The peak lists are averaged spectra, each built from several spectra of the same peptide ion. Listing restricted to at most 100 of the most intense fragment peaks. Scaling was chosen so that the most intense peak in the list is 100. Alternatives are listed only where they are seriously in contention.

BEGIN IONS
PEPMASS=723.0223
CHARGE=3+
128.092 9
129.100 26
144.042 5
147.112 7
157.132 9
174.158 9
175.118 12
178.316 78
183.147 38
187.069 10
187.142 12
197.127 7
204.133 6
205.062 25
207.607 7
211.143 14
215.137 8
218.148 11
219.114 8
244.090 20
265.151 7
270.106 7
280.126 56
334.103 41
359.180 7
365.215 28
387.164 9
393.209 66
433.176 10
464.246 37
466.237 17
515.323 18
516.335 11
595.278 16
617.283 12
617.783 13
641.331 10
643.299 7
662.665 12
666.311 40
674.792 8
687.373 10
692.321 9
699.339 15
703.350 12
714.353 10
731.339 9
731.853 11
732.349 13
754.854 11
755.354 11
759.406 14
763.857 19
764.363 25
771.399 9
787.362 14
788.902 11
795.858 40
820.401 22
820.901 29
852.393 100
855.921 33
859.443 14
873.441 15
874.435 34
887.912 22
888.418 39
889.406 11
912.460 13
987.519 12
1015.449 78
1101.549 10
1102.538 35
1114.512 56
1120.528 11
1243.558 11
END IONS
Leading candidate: E[-18.0106]APLAIELDHDKVM[+15.9949]NM[+15.9949]QAK [99%]
Mods: cyclisation to pyroglutamate on E1, oxidation on M14 and oxidation on M16; Share of listed intensity explained: 42%; Bonds covered: 9 of 18
Peak assignments: 129.100 is y1-18, 147.112 is y1, 218.148 is y2, 280.126 is b3, 365.215 is a4, 393.209 is b4, 464.246 is b5, 617.283 is y10^2, 617.783 is y10^2 M+1, 674.792 is y11^2, 699.339 is y12-64^2, 731.339 is y12^2, 731.853 is y12^2 M+1, 732.349 is y12^2 M+2, 763.857 is y13-64^2, 764.363 is y13-64^2 M+1, 795.858 is y13^2, 820.401 is y14-64^2, 820.901 is y14-64^2 M+1, 852.393 is y14^2, 855.921 is y15-64^2, 887.912 is y15^2, 888.418 is y15^2 M+1

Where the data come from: Origin (species): Escherichia coli. The fragmentation method was HCD.